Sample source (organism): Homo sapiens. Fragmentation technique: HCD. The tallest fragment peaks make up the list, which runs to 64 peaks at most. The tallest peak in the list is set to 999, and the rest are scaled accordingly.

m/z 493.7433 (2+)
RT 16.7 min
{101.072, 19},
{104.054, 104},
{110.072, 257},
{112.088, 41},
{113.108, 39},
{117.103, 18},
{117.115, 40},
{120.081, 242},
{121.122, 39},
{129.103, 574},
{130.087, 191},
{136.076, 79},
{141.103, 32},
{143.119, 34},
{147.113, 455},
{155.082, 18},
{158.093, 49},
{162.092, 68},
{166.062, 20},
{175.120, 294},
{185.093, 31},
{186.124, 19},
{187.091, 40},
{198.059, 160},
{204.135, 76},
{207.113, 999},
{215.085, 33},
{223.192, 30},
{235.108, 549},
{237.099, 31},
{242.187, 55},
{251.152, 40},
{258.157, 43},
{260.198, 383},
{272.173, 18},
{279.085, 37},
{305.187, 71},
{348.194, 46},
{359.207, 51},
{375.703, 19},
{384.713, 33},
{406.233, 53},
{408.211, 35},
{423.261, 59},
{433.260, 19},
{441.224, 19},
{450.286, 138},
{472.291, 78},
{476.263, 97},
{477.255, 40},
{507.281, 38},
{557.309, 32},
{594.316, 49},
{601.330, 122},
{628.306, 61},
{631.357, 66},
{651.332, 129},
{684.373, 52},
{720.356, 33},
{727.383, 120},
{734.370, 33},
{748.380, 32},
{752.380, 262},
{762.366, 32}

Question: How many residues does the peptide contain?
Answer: Length: 10 residues.

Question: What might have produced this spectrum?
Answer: SFTGSTTTGK - confident, 99%

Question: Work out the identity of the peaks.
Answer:
120.081 → imm F
129.103 → y1-H2O
130.087 → y1-NH3
147.113 → y1
186.124 → y2-H2O
204.135 → y2
207.113 → a2
235.108 → b2
305.187 → y3
406.233 → y4
441.224 → y9-H2O^2
507.281 → y5
594.316 → y6
651.332 → y7
734.370 → y8-H2O
752.380 → y8

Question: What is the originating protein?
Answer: Succinate-semialdehyde dehydrogenase, mitochondrial (ALDH5A1, P51649), residues 281 to 290.

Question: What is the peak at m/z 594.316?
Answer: m/z 594.316 is identified as y6, representing the last 6 residues (STTTGK), charge 1+.

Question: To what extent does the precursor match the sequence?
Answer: Calc. m/z 493.7431, error +0.4 ppm.